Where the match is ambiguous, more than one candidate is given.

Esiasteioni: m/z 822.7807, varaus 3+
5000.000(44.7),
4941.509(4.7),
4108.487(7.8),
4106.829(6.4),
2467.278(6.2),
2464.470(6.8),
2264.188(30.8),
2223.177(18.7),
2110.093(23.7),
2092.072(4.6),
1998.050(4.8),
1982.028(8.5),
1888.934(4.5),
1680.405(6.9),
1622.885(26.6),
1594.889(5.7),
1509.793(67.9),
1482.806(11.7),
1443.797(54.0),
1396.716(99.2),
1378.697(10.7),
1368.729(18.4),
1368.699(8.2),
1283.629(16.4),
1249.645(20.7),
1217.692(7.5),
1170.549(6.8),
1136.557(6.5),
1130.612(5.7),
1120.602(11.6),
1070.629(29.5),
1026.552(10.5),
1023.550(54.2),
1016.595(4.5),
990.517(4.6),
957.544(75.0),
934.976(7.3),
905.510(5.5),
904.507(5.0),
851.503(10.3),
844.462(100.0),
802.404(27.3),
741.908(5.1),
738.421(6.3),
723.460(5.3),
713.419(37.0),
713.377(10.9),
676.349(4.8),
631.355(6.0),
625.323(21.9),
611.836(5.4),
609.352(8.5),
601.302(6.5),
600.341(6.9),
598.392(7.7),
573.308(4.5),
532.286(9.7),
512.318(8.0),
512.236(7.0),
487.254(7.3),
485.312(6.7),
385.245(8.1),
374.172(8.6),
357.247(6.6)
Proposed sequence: IIREPLEGDPEFLIMDIQLPK (tentative, 50%); IIREPIEGDPEFLIMDIQLPK (tentative, 50%)
The sequence fits with Ile and with Leu.
Neutral mass: 2465.320 Da
Annotation under the best match: {"357.247": "y3+", "374.172": "int(PEF)", "485.312": "y4+", "487.254": "int(PEFL)", "512.236": "int(PLEGD)", "512.318": "b4+", "598.392": "y5+", "600.341": "y10-H2O++", "609.352": "y10++", "625.323": "b11++", "713.419": "y6+", "844.462": "y7+", "851.503": "b7+", "934.976": "b16++", "957.544": "y8+", "1023.550": "b9+", "1070.629": "y9+", "1120.602": "b10+", "1217.692": "y10+", "1249.645": "b11+", "1378.697": "b12-H2O+", "1396.716": "b12+", "1443.797": "y12+", "1509.793": "b13+", "1594.889": "a14+", "1622.885": "b14+", "1982.028": "b17+", "2092.072": "b18-H2O+", "2110.093": "b18+", "2223.177": "b19+"}

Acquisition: Taxonomy: Adineta vaga. The sample was digested using trypsin. Note that the instrument was timsTOF Pro.